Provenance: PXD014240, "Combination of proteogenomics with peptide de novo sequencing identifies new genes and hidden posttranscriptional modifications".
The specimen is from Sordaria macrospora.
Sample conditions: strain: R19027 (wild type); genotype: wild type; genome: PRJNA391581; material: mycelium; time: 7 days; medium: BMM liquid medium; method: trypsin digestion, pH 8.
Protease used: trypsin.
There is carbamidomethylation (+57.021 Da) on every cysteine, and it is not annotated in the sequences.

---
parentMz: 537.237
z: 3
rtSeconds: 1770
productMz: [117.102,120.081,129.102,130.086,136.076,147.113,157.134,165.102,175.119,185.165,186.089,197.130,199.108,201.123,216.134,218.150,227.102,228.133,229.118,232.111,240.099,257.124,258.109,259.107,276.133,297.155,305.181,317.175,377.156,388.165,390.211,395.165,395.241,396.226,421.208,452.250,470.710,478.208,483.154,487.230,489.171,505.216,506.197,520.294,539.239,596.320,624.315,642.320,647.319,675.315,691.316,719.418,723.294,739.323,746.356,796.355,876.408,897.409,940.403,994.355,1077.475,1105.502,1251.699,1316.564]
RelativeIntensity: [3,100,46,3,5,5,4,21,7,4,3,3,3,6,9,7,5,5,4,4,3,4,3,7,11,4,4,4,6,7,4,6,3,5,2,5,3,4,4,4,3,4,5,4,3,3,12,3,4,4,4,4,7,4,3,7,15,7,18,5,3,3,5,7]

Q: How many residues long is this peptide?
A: The peptide is 13 residues long.

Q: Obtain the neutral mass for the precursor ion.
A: 1608.689 Da = 3 × (m/z − 1.00728).

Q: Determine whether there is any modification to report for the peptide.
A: Yes, the peptide is modified: oxidation on M8.

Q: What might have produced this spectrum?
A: FQEQHPEM[Oxidation]DFSKA (confident)

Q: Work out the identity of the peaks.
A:
| m/z | ion |
|---|---|
| 120.081 | imm. F |
| 201.123 | y2-NH3 |
| 218.150 | y2 |
| 259.107 | b2-NH3 |
| 276.133 | b2 |
| 305.181 | y3 |
| 377.156 | int EQH-H2O |
| 395.165 | int EQH |
| 452.250 | y4 |
| 470.710 | y8++ |
| 539.239 | y9++ |
| 723.294 | y12-NH3++ |
| 876.408 | y8-CH4SO |
| 940.403 | y8 |
| 1077.475 | y9 |
| 1316.564 | y11-H2O |

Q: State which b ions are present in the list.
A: b2.

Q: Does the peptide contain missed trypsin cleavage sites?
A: missed=1; after K12.

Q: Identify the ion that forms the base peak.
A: For m/z 120.081, the assignment is imm. F: the immonium ion of phenylalanine.

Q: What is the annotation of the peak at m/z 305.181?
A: The signal at m/z 305.181 is annotated y3: the last 3 residues (SKA), charge 1+.